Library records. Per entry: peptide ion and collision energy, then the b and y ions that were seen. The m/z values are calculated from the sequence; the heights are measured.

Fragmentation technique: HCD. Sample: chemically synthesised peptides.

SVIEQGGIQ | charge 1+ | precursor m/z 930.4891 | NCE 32
147.076=1.000 (y1)
187.108=0.850 (b2)
260.160=0.420 (y2)
300.192=0.670 (b3)
374.203=0.260 (y4)
429.234=0.530 (b4)
502.262=0.390 (y5)
557.293=0.150 (b5)
614.314=0.160 (b6)
631.305=0.120 (y6)
671.336=0.450 (b7)
744.389=0.130 (y7)

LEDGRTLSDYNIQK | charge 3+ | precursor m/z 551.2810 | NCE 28
147.113=0.060 (y1)
243.134=0.210 (b2)
275.171=0.050 (y2)
358.161=0.010 (b3)
388.255=0.020 (y3)
502.298=0.020 (y4)
632.794=0.020 (b11++)
647.841=0.170 (y11++)
665.362=0.060 (y5)
672.331=0.020 (b6)
705.355=1.000 (y12++)
769.876=0.610 (y13++)
780.389=0.020 (y6)
785.415=0.020 (b7)
867.421=0.050 (y7)
1264.580=0.030 (b11)

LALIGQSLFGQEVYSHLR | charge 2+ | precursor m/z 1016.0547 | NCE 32
175.119=0.220 (y1)
185.128=0.600 (b2)
298.213=0.830 (b3)
425.262=0.240 (y3)
512.294=0.320 (y4)
675.357=0.290 (y5)
718.370=0.070 (y12++)
774.426=0.140 (y6)
810.910=0.130 (y14++)
867.452=0.120 (y15++)
903.468=0.250 (y7)
923.994=0.070 (y16++)
1031.527=0.100 (y8)
1088.548=1.000 (y9)
1235.617=0.990 (y10)
1348.701=0.360 (y11)
1435.733=0.520 (y12)
1563.791=0.120 (y13)
1620.813=0.600 (y14)

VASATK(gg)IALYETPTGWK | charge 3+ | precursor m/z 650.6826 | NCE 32
147.113=0.170 (y1)
171.113=0.540 (b2)
258.145=0.110 (b3)
294.661=0.060 (y5++)
333.192=0.100 (y2)
345.184=0.030 (y6++)
390.214=0.170 (y3)
491.261=0.090 (y4)
588.314=1.000 (y5)
672.367=0.080 (b6)
689.362=0.590 (y6)
785.452=0.080 (b7)
811.433=0.030 (y13++)
818.404=0.640 (y7)
856.489=0.140 (b8)
969.573=0.060 (b9)
981.468=0.950 (y8)
1094.552=0.430 (y9)
1165.589=0.660 (y10)
1278.673=0.270 (y11)